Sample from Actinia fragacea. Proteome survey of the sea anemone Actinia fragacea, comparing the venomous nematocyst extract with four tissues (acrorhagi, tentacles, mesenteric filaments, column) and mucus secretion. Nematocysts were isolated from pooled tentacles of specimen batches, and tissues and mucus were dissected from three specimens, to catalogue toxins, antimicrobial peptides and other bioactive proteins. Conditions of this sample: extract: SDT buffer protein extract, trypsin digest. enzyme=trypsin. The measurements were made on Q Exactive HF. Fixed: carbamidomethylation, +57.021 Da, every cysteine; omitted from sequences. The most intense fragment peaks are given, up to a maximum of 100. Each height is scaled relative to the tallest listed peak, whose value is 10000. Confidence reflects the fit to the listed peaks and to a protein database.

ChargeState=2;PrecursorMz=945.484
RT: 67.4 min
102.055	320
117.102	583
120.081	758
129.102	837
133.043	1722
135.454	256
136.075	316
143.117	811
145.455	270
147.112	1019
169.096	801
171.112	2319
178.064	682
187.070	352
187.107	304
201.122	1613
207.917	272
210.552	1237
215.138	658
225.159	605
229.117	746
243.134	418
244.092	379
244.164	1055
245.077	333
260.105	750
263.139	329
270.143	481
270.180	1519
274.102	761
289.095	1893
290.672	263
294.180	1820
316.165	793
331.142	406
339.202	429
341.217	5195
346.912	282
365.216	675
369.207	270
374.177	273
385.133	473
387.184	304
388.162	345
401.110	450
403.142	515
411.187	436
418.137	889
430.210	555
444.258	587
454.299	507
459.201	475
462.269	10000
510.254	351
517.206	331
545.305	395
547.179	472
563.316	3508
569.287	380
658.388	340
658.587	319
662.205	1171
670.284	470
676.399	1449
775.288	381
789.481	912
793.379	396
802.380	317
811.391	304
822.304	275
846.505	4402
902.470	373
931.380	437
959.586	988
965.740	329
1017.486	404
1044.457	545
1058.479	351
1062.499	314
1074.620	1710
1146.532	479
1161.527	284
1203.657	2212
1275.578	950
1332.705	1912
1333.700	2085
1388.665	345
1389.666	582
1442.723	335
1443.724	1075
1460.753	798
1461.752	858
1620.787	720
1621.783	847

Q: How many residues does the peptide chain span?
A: Residue count: 17.

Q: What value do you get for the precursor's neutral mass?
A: Using (m/z − 1.00728) × 2, the mass is 1888.953 Da.

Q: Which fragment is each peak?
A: 102.055 is imm. E | 120.081 is imm. F | 129.102 is y(1)-H2O | 133.043 is imm. C(cam) | 143.117 is a(2) | 147.112 is y(1) | 169.096 is int(PA) | 171.112 is b(2) | 201.122 is int(DI-CO) | 215.138 is int(LT) | 229.117 is int(DI) | 245.077 is int(ED) | 260.105 is int(VC) | 270.143 is int(TPA) | 270.180 is b(3) | 289.095 is int(CQ) | 294.180 is y(2) | 316.165 is int(PAF) | 365.216 is y(3) | 388.162 is int(VCQ) | 418.137 is int(CQE) | 430.210 is b(4) | 444.258 is y(4)-H2O | 462.269 is y(4) | 517.206 is int(VCQE) | 545.305 is y(5)-H2O | 547.179 is int(CQEE) | 563.316 is y(5) | 658.388 is y(6)-H2O | 670.284 is b(6)-NH3 | 676.399 is y(6) | 789.481 is y(7) | 802.380 is y(14)-NH3++ | 846.505 is y(8) | 931.380 is b(8) | 959.586 is y(9) | 1044.457 is b(9) | 1074.620 is y(10) | 1203.657 is y(11) | 1332.705 is y(12) | 1333.700 is y(12) isotope | 1443.724 is y(13)-NH3 | 1460.753 is y(13) | 1461.752 is y(13) isotope | 1620.787 is y(14) | 1621.783 is y(14) isotope

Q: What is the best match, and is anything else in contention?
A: GLVCQEEDIGLLTPAFK (99%)